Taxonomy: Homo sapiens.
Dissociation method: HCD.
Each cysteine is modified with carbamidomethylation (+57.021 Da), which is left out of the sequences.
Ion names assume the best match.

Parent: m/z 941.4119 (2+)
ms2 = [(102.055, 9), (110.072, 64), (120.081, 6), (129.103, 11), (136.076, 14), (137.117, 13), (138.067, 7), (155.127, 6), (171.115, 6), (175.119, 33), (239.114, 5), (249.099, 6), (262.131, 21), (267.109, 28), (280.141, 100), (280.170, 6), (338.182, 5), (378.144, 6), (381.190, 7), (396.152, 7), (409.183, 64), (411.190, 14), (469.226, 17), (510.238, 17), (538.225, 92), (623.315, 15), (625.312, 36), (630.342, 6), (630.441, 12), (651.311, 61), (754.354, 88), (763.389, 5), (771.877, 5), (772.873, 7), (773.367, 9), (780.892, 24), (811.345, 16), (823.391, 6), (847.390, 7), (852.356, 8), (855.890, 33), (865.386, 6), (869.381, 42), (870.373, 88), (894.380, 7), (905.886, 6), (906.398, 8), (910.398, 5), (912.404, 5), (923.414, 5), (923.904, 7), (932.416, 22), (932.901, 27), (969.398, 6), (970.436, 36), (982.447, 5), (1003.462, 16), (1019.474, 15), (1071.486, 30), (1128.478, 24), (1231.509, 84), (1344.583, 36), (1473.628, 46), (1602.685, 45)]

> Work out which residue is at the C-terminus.
Arginine (R)

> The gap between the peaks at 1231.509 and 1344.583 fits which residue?
The match is leucine or isoleucine (L/I): gap 113.074, residue mass 113.084.

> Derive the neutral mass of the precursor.
The expression (m/z − 1.00728) × 2 evaluates to 1880.809 Da.

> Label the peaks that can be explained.
y1: 175.119
y2: 338.182
y3: 469.226
y5: 625.312
y6: 754.354
y7: 869.381
y8: 970.436
y9: 1071.486
y10: 1231.509
y11: 1344.583
y12: 1473.628
y13: 1602.685
y14^2: 870.373
y15^2: 905.886
b3: 280.141
b4: 409.183
b5: 538.225
b6: 651.311
b7: 811.345
b8: 912.404
b10: 1128.478
y7-NH3: 852.356
b3-H2O: 262.131
b8-H2O: 894.380
a4: 381.190
a6: 623.315
p-H2O^2: 932.416
p-NH3^2: 932.901
HE-CO internal: 239.114
HE-H2O internal: 249.099
HE internal: 267.109
HEE-H2O internal: 378.144
HEE internal: 396.152
immonium E: 102.055
immonium H: 110.072
immonium Y: 136.076

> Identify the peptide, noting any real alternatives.
AAHEEICTTN[Deamidated]EGVMYR (high, 99%)